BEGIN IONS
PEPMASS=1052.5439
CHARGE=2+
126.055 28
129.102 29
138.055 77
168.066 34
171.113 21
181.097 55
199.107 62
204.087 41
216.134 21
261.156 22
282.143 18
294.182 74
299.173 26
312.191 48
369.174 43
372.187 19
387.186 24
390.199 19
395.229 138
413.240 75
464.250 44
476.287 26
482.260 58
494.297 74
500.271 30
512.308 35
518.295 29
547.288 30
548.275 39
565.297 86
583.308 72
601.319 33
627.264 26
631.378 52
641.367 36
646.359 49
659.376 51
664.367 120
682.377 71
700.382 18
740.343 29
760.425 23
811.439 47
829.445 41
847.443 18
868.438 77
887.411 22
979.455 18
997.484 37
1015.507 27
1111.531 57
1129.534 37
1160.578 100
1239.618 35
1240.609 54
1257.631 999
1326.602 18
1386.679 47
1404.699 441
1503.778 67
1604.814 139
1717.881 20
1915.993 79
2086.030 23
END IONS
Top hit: STPTLTVFPPSSEELKENK (99%)
Calculated monoisotopic mass: 2103.0736 Da | Mass error: -0.2 ppm | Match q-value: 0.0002 | Protein: Ig lambda-2 chain C region (Iglc2, P01844) | Protein positions: 4-22 | Observed mass: 2103.073 Da
Fragment assignments: 129.102 -> y1-18 | 171.113 -> internal TP-28 | 181.097 -> internal TP-18 | 199.107 -> internal TP | 261.156 -> y2 | 282.143 -> internal PPS | 294.182 -> internal PTL-18 | 312.191 -> internal PTL | 369.174 -> b4-18 | 372.187 -> y3-18 | 387.186 -> b4 | 390.199 -> y3 | 413.240 -> internal TPTL | 482.260 -> b5-18 | 500.271 -> b5 | 512.308 -> internal PTLTV | 518.295 -> y4 | 583.308 -> b6-18 | 601.319 -> b6 | 627.264 -> internal PPSSEE | 631.378 -> y5 | 659.376 -> internal PTLTVF | 682.377 -> b7-18 | 700.382 -> b7 | 760.425 -> y6 | 829.445 -> b8-18 | 847.443 -> b8 | 1160.578 -> y10 | 1239.618 -> y11-18 | 1240.609 -> y11-17 | 1257.631 -> y11 | 1386.679 -> y12-18 | 1404.699 -> y12 | 1503.778 -> y13 | 1604.814 -> y14 | 1717.881 -> y15 | 1915.993 -> y17

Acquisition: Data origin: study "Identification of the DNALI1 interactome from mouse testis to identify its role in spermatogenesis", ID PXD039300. Sample from Mus musculus. Conditions of this sample: material: testis; genotype: wild type; treatment: anti-DNALI1 immunoprecipitation; extract: anti-DNALI1 immunoprecipitate; method: Orbitrap Fusion HCD DDA. Digestion enzyme: trypsin. Multiply charged fragments may be listed at their singly charged m/z, since the data were charge-deconvoluted.